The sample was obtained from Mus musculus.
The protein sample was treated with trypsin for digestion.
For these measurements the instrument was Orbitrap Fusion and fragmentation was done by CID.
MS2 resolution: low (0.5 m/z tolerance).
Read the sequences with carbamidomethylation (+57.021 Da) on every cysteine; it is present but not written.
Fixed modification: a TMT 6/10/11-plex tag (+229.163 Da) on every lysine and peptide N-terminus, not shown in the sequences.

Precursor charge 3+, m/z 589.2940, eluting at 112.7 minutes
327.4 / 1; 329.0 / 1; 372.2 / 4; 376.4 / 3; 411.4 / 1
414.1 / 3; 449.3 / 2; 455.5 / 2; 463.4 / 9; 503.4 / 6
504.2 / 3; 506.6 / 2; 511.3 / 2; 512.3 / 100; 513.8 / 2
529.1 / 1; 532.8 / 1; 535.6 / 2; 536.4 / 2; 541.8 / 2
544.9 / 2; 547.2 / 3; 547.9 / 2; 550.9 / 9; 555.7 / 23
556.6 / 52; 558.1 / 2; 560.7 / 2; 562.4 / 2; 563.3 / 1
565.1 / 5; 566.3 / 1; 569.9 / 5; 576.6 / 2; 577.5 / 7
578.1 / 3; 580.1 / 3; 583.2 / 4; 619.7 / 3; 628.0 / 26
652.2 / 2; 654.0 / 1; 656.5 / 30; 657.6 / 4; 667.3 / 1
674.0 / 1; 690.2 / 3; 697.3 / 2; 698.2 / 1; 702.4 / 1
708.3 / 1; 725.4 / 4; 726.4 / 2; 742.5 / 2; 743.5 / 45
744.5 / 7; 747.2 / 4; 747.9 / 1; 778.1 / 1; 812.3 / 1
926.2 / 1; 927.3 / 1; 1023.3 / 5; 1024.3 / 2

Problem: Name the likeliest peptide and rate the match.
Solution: VDIVSPGGDNAGS[Phospho]LR
Confidence: 99%

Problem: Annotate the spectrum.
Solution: y5 583.2, y10 1023.3, y11++ +S 555.7, b5 743.5, b9++ 535.6, b11++ +NA 628.0, y10-H3PO4++ 463.4, b5-H2O 725.4, y4 or y10++ 512.3, b4 or b12++ 656.5, prec-H3PO4+++ 556.6, b5-H2O M+1 726.4, b5 M+1 744.5, y10 M+1 1024.3

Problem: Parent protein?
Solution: G protein-regulated inducer of neurite outgrowth 1 (Gprin1, Q3UNH4), residues 178 to 192.

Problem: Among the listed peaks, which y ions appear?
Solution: y5, y10 and y11.

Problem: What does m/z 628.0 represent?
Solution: The peak at m/z 628.0 is the ion b11++, which here means the first 11 residues (VDIVSPGGDNA), charge 2+.